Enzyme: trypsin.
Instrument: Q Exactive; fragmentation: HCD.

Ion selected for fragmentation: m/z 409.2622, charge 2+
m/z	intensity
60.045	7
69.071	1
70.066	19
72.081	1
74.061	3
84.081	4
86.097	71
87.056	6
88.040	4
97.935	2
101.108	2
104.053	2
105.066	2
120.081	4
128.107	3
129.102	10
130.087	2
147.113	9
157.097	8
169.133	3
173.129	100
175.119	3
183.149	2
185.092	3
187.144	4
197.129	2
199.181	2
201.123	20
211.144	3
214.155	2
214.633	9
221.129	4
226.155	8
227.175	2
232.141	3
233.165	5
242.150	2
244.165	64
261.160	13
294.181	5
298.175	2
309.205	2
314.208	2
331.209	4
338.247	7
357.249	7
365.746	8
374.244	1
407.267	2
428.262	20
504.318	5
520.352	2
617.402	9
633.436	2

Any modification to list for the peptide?
No, none.

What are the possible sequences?
* SILFIPK - 99%

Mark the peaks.
ion	m/z
y1	147.113
y2	244.165
y3	357.249
y4	504.318
y5	617.402
y5++	309.205
y6++	365.746
b2	201.123
b3	314.208
y1-H2O	129.102
y1-NH3	130.087
y2-H2O	226.155
a1	60.045
a2	173.129
int. IP-CO	183.149
int. IL-CO	199.181
int. IP	211.144
int. IL	227.175
int. LF-CO	233.165
int. LF	261.160
int. ILF	374.244
Imm-P	70.066
Imm-K-NH3	84.081
Imm-L/I	86.097
Imm-K	101.108
Imm-F	120.081

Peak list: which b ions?
b2 and b3.

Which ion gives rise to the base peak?
m/z 173.129 is assigned as a2, that is, the first 2 residues (SI), charge 1+, minus CO.

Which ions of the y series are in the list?
y1, y2, y3, y4, y5 and y6.

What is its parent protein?
Xaa-Pro dipeptidase (NEMVEDRAFT_v1g236342, A7RHF5), residues 93 to 99.